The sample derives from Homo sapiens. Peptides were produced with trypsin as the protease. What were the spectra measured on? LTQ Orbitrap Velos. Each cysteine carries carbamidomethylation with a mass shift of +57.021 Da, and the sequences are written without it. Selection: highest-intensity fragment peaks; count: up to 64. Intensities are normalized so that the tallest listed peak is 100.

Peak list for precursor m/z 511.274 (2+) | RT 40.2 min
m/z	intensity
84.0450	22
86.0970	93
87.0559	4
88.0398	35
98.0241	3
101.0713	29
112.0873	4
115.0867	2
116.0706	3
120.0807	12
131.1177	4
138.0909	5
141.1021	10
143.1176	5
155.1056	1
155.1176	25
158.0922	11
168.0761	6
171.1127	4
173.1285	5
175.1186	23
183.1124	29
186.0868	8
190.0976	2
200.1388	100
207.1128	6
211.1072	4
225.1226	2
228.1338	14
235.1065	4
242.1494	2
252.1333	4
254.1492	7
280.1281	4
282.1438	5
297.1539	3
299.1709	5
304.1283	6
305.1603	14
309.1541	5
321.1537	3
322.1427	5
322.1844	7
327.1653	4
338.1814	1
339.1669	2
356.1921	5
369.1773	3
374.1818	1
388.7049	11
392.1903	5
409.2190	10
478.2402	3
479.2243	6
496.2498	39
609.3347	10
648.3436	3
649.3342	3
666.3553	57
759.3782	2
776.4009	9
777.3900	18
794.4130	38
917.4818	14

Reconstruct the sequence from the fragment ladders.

Precursor: m/z 511.274; charge: 2+; neutral mass: 1020.533 Da.

y series | from C-terminus | start H2O + H+ (19.018):
y1 175.1186: +156.1008 = R
y2 322.1844: +147.0658 = F
y3 409.2190: +87.0346 = S
y4 496.2498: +87.0308 = S
y5 609.3347: +113.0849 = L/I
y6 666.3553: +57.0206 = G
y7 794.4130: +128.0577 = Q
Gap from the last y ion to MH+: 227.13 = a gap, perhaps A + R, or L/I + N, or Q + V

b ladder, read from the N-terminal end, beginning with a proton (1.007):
b2 228.1338: +227.1265 = a gap, perhaps A + R, or L/I + N, or Q + V
b3 356.1921: +128.0583 = Q

What the steps support is [227.1265 Da]QGLSSFR; they leave the rest open. Any L could be I.

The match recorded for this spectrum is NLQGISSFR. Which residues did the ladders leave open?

NL weighs 227.127, for the gap of 227.1265.
The whole peptide comes to 1020.535 Da, against 1020.533 measured.

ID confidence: 0.99
Peak assignments:
y1: 175.1186
y2: 322.1844
y3: 409.2190
y4: 496.2498
y5: 609.3347
y6: 666.3553
y7: 794.4130
b2: 228.1338
b3: 356.1921
y1-17: 158.0922
y2-17: 305.1603
y3-17: 392.1903
y4-18: 478.2402
y4-17: 479.2243
y6-18: 648.3436
y6-17: 649.3342
y7-18: 776.4009
y7-17: 777.3900
y7-18^2+: 388.7049
b2-17: 211.1072
b3-18: 338.1814
b3-17: 339.1669
a1: 87.0559
a2: 200.1388
internal GI-28: 143.1176
internal GI: 171.1127
internal QG: 186.0868
internal SF-28: 207.1128
internal SF: 235.1065
internal LQ: 242.1494
internal LQG: 299.1709
immonium Q-17: 84.0450
immonium L/I: 86.0970
immonium Q: 101.0713
immonium R-17: 112.0873
immonium F: 120.0807